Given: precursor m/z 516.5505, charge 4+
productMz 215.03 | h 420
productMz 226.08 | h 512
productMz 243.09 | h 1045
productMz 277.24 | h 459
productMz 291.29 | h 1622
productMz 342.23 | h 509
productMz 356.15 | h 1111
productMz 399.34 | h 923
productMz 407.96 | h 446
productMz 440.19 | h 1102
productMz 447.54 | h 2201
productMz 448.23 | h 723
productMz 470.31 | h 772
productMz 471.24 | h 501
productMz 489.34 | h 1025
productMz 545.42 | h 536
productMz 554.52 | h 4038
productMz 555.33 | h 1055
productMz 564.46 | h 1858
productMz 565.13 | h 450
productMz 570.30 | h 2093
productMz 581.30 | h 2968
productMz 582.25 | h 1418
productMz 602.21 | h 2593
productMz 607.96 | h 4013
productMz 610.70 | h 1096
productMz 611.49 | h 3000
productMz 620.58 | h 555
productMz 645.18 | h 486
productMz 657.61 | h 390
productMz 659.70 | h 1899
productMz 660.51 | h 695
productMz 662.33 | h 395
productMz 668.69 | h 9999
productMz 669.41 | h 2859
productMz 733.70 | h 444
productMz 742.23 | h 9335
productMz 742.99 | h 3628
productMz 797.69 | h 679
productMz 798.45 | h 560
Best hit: IELPQFS[+27.9949]IVDYKLITKK
Estimated probability: 80%
Other contenders: other (confidence 20%)
Precursor neutral mass: 2062.173 Da
Fragment assignments: 668.69 y11²⁺; 742.23 y12²⁺; 554.52 y9²⁺; 607.96 y15³⁺; 581.30 b5; 447.54 y7²⁺; 570.30 y14³⁺; 291.29 b5²⁺; 582.25 b5+i; 356.15 b3; 610.70 y10²⁺; 243.09 b2; 489.34 y4; 545.42 y9-H2O²⁺; 215.03 a2

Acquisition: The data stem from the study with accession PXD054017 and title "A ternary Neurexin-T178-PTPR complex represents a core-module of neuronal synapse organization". Organisms in this study: Mus musculus and Rattus norvegicus. Recorded for this sample: material: brain membrane fraction; treatment: affinity purification with anti-GBRA1; method: Orbitrap Elite, CID top10. enzyme=trypsin. Fragment tolerance: 0.5 m/z.